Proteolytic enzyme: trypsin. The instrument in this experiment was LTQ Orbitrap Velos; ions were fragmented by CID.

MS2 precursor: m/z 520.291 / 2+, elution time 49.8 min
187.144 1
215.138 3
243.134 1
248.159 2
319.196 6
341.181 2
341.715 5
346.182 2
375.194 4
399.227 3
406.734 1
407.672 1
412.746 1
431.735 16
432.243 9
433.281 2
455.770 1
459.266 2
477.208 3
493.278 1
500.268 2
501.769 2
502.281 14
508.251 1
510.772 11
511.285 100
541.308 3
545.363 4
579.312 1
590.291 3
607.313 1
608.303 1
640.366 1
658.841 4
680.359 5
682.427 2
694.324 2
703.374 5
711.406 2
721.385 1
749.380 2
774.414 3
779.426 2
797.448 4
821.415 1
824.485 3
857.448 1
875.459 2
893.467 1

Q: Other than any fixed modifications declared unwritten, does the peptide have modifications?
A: No, none to report.

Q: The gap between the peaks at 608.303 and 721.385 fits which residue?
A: Peak-to-peak difference 113.082; matches leucine or isoleucine (L/I), residue mass 113.084.

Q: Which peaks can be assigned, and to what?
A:
- 248.159: y2
- 319.196: y3
- 545.363: y5
- 682.427: y6
- 341.715: y6 2+
- 797.448: y7
- 399.227: y7 2+
- 455.770: y8 2+
- 243.134: b2
- 608.303: b5
- 721.385: b6
- 893.467: b8
- 477.208: b4-H2O
- 590.291: b5-H2O
- 703.374: b6-H2O
- 774.414: b7-H2O
- 875.459: b8-H2O
- 215.138: a2
- 511.285: precursor-H2O 2+

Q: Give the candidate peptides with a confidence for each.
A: ELDHLLATK
Match confidence: very high, 99%

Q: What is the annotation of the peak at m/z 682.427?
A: It is y6 at m/z 682.427: the last 6 residues (HLLATK), charge 1+.